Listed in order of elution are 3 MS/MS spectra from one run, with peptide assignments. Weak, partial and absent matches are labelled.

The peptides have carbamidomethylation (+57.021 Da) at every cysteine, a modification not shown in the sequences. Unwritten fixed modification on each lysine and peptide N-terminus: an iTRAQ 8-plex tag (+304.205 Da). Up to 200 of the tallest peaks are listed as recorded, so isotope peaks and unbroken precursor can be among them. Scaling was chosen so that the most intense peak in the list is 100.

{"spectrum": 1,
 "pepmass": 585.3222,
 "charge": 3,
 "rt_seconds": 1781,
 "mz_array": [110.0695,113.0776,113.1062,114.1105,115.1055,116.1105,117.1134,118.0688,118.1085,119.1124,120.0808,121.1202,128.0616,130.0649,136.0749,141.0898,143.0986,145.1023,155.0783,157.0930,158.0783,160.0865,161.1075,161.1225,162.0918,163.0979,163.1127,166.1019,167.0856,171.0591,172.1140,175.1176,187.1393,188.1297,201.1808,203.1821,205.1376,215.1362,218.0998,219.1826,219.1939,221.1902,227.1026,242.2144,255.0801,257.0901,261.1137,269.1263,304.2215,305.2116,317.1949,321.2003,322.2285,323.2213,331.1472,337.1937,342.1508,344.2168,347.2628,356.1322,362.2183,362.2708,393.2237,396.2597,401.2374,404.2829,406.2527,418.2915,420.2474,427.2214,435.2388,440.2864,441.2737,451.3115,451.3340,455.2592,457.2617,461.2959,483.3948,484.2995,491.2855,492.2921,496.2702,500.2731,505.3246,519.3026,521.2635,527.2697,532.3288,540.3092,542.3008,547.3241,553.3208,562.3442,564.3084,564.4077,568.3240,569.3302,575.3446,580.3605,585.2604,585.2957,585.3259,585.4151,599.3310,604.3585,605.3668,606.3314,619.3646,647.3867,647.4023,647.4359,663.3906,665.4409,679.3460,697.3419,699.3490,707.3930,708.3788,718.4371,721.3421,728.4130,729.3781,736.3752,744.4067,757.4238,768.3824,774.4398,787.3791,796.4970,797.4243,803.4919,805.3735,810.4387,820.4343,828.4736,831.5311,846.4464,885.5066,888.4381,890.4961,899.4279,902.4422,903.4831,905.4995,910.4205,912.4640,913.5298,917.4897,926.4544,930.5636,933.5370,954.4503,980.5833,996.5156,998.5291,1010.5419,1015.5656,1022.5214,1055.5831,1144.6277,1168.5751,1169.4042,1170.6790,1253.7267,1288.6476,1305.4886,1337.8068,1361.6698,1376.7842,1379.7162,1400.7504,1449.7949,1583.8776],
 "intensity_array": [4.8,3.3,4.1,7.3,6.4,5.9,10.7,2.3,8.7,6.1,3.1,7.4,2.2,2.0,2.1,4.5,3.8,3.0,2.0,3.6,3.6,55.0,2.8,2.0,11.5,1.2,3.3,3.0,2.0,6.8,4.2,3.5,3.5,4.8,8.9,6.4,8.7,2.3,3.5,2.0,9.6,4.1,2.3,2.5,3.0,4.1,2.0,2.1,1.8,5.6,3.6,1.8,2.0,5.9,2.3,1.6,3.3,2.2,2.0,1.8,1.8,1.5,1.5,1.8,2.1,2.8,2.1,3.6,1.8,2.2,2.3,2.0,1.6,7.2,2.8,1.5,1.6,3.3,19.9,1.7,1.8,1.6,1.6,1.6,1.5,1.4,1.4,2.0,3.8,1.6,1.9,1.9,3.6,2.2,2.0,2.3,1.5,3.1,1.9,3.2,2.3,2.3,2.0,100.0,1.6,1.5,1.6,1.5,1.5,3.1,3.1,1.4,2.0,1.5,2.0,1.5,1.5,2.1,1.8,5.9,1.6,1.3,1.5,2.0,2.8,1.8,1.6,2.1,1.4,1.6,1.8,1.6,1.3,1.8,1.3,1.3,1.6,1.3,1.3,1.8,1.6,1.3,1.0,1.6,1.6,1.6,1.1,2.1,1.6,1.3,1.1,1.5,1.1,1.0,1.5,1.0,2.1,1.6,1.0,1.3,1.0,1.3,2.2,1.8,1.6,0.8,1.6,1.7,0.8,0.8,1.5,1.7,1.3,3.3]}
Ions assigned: no assignments
Sequence: no peptide assigned

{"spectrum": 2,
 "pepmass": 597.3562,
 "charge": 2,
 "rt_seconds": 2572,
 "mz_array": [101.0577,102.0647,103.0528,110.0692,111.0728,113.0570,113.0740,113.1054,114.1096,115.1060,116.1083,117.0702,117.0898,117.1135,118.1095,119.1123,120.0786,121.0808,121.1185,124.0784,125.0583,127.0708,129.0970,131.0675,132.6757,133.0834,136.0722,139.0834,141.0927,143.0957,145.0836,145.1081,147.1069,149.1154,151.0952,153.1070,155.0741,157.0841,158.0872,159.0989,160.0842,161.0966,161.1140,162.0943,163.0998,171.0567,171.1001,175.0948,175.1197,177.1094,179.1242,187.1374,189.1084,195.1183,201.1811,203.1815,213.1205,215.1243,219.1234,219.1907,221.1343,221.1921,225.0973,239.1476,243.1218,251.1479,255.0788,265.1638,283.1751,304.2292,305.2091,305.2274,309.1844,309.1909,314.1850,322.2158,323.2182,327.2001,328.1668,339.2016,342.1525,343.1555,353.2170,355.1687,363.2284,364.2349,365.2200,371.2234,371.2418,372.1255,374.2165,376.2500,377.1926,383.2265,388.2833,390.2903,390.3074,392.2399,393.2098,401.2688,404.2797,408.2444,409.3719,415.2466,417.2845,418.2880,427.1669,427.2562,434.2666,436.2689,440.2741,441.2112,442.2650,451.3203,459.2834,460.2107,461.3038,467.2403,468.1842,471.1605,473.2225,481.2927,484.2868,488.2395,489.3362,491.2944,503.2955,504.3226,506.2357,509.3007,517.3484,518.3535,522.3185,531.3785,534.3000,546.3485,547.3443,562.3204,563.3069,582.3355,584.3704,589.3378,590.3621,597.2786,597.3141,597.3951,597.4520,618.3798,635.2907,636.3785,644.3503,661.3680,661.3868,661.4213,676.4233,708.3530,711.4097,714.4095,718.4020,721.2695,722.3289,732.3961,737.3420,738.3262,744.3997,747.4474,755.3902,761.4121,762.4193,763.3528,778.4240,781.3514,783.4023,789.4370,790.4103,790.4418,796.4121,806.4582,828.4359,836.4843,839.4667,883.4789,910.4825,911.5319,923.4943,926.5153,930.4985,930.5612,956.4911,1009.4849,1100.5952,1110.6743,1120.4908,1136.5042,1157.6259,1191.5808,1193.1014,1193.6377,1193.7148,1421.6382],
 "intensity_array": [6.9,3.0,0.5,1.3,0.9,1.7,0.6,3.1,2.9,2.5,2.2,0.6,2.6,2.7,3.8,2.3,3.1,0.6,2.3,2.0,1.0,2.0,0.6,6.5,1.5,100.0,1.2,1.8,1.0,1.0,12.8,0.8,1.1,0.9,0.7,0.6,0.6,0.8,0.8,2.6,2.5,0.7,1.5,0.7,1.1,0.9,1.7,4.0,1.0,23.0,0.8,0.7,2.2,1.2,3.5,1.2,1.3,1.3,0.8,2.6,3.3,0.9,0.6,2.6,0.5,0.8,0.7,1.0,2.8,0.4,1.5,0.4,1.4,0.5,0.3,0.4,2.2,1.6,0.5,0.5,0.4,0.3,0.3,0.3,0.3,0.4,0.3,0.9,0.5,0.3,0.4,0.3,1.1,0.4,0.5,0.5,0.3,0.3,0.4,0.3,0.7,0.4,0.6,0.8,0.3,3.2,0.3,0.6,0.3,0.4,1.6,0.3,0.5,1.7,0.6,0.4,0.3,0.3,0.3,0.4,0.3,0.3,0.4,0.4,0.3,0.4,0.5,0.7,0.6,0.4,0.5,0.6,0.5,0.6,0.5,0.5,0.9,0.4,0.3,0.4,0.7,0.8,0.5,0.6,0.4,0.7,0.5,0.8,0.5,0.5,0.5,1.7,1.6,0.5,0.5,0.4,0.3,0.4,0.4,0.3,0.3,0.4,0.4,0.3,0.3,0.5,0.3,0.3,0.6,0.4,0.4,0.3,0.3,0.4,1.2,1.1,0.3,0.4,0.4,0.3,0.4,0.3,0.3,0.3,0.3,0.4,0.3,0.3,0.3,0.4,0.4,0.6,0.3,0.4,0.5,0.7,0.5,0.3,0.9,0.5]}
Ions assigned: no assignments
Sequence: no peptide assigned

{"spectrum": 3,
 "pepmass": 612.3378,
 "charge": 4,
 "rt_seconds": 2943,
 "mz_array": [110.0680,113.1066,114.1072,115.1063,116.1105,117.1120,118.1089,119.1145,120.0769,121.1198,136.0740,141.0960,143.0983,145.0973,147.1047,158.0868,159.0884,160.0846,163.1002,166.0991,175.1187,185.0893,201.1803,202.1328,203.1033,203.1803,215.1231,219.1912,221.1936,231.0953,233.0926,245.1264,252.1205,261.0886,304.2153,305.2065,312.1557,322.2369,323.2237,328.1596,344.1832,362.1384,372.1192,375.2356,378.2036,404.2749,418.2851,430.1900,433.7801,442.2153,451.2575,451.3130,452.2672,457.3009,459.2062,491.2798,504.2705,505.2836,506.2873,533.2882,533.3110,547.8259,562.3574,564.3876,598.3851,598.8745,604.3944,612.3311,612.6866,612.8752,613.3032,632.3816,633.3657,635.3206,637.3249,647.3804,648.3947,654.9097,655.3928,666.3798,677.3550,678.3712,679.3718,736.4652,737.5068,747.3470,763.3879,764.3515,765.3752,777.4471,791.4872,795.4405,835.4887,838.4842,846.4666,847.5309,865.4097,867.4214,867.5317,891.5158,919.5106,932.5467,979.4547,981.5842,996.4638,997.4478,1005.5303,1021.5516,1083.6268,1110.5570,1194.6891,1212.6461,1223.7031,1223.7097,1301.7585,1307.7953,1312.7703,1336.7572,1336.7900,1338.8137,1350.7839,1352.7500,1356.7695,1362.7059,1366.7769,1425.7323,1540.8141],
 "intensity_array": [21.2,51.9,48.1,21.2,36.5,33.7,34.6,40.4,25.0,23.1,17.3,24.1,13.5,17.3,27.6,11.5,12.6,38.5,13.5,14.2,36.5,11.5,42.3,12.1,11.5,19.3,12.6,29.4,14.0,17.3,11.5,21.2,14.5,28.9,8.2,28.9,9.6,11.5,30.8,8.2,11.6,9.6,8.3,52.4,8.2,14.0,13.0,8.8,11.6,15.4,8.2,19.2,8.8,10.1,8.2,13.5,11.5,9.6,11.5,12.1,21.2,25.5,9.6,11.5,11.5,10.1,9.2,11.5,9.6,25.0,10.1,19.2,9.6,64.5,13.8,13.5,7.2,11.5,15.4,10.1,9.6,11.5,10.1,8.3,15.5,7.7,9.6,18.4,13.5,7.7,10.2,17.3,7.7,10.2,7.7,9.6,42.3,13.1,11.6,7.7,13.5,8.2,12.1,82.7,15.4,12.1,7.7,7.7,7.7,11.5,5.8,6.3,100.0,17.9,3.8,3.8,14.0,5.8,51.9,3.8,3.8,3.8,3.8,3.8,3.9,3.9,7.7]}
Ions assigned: 981.58 (b3), 635.32 (y5), 375.24 (y3), 113.11 (tag reporter), 1336.79 (b6), 114.11 (tag reporter), 865.41 (y7), 119.11 (tag reporter), 116.11 (tag reporter), 175.12 (y1), 118.11 (tag reporter), 117.11 (tag reporter), 121.12 (tag reporter), 115.11 (tag reporter), 245.13 (y2-NH3), 764.35 (y6), 1223.71 (b5), 737.51 (b1), 996.46 (y8), 433.78 (b2^2), 504.27 (y4), 362.14 (MTE internal)
Sequence: KEDLELIMTEMEISR isolated at M+1
P(correct): 0.90
PTMs: only the fixed ones; Calculated mass: 2444.3116 Da; Cleavages seen: 12 of 14; Order not fixed by the main ion series: L4-E5, I13-S14

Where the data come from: Organism: Mus musculus. Sample details: material: cultured fibroblast cells; time: 24 h treatment; medium: DMEM with 10% fetal bovine serum; mixed in run: normal NIH-3T3 and Ras-transformed NIH-3T3 cells treated with vehicle (DMSO), geldanamycin, PU-H71 or pochoxime A. Digest: trypsin. Mass spectrometer used: TripleTOF 5600.